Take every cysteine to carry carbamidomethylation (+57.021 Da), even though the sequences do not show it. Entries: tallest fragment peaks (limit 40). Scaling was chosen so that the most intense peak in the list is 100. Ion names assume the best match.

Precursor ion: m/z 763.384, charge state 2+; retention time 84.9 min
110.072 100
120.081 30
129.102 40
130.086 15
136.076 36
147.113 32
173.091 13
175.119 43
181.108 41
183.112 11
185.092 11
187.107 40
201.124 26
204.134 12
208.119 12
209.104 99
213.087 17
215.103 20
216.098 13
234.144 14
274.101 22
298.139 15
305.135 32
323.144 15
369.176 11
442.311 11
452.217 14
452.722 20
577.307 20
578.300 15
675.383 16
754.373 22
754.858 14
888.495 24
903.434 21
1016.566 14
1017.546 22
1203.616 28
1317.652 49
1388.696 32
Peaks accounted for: immonium H = 110.072; b2 = 209.104; y11 = 1317.652; y1 = 175.119; a2 = 181.108; b3-H2O = 305.135; y12 = 1388.696; y10 = 1203.616; internal VT = 201.124; y8 = 888.495; parent-H2O²⁺ = 754.373; y9 = 1017.546; y6 = 675.383; b3 = 323.144; parent-NH3²⁺ = 754.858; internal VT-H2O = 183.112
Proposed sequence: HANWENVTSALQR [near certain, 99%]
Modified residues: none
Calculated monoisotopic mass: 1524.7433 Da
Matched intensity: 55%
Protein match: MICOS complex subunit MIC60-1 (immt-1, Q22505)
Protein's organism: Caenorhabditis elegans

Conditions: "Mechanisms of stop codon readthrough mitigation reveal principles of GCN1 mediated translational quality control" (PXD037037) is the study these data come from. Organisms in this study: Caenorhabditis elegans and Homo sapiens. The proteins were cleaved with trypsin. Fragmentation: HCD; instrument: Q Exactive HF.